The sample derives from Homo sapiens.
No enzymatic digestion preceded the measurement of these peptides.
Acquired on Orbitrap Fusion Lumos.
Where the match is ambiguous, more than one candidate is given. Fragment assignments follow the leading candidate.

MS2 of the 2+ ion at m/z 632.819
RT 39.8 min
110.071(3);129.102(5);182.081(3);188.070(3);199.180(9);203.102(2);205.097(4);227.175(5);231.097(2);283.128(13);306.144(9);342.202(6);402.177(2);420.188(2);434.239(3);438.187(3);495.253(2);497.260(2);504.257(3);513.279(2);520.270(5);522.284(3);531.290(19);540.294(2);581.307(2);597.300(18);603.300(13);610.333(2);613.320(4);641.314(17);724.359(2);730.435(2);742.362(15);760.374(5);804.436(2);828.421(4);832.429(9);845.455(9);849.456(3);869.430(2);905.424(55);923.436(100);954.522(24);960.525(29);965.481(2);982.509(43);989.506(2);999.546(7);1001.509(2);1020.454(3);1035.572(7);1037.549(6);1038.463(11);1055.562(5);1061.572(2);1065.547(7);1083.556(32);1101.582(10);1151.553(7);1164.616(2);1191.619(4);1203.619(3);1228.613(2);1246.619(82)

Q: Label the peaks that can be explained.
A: 182.081: y1, 283.128: y2, 420.188: y3, 923.436: y7, 1038.463: y8, 1151.553: y9, 227.175: b2, 342.202: b3, 845.455: b7, 982.509: b8, 1083.556: b9, 402.177: y3-H2O, 905.424: y7-H2O, 1020.454: y8-H2O, 828.421: b7-NH3, 965.481: b8-NH3, 1065.547: b9-H2O, 199.180: a2, 1055.562: a9, 504.257: PRSY internal, 641.314: PRSYH internal, 742.362: PRSYHT internal, 110.071: Imm-H

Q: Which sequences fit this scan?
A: LLDPRSYHTY
Estimated probability: 0.99